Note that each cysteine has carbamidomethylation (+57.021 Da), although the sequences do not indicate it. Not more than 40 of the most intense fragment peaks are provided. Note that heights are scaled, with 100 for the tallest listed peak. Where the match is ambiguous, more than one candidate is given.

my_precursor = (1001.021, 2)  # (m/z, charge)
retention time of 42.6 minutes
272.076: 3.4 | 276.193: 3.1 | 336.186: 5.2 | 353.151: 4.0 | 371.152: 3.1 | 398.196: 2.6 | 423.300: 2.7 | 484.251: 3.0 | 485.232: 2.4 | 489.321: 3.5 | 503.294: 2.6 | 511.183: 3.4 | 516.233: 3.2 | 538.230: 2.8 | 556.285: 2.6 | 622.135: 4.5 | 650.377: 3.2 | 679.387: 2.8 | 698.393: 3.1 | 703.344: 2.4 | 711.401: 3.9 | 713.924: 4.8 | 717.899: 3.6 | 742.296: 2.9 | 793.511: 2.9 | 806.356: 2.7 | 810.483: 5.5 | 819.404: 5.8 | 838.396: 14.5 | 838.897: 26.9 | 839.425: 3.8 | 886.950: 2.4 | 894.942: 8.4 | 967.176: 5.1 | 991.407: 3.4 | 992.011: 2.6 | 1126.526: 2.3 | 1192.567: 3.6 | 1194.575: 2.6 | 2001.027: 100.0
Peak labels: 503.29 -> y5 | 1192.57 -> y12 | 838.40 -> y17++ | 894.94 -> y18++ | 423.30 -> b4 | 992.01 -> precursor-H2O++ | 2001.03 -> precursor | 838.90 -> y17++ isotope
Peptide call: LVLPDGTIAGSDLDMASAVR (90%)
Mods: none; Molecular formula: C85H145N23O30S; Calculated mass: 2000.0248 Da; Backbone bonds with an ion: 5 of 19; Source protein: NagA, N-acetylglucosamine-6-phosphate deacetylase (nagA, Q579D0)

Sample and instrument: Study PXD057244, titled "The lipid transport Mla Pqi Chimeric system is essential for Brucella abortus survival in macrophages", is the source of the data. The sample is from Brucella abortus. Sample conditions: material: cell lysate; extract: Strep-tag affinity pull-down of MpcA (MagStrep XT beads). Digestion enzyme: trypsin. Instrument: timsTOF Pro.